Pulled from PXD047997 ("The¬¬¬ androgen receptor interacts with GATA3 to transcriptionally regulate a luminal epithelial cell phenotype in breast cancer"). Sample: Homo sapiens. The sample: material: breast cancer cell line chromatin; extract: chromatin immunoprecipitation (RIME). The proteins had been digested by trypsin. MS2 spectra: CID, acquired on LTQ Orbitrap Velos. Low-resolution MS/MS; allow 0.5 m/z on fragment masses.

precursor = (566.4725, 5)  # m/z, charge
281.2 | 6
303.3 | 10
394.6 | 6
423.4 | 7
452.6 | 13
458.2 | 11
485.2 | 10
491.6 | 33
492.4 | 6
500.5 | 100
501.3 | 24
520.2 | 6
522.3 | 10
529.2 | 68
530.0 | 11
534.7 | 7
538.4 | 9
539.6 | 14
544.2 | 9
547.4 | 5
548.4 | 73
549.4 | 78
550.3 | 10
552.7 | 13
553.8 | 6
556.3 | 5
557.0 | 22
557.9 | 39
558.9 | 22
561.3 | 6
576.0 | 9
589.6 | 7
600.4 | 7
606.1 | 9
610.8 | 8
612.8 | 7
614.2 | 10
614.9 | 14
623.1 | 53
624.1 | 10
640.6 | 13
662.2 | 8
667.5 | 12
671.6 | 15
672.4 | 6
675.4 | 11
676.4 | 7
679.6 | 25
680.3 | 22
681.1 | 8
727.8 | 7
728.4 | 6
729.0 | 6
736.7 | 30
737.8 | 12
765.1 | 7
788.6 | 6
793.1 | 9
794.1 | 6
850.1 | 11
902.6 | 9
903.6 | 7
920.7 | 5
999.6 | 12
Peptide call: FNKDQQSAFYEILNMPNLNEEQR [0.99]
Elemental formula: C123H186N34O41S
Calculated monoisotopic mass: 2827.3235 Da
Mass error: +0.9 ppm
Share of listed intensity explained: 29%
Bonds covered: 8 of 22
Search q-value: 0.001
Source protein: Immunoglobulin G-binding protein A (spa, P38507)
Residues: 100-122
Precursor neutral mass: 2827.326 Da
Residues the ladder does not order: F1-I12, N17-L18, Q22-R23
Explained peaks: y4 2+ = 281.2, y2 = 303.3, y8 2+ = 500.5, y4-NH3 = 544.2, y4 = 561.3, y10 2+ = 623.1, y5 = 675.4, y11 2+ = 679.6, b12 2+ = 736.7, b13 2+ = 793.1, b14 2+ = 850.1, y7 = 902.6, y7 M+1 = 903.6, y8 = 999.6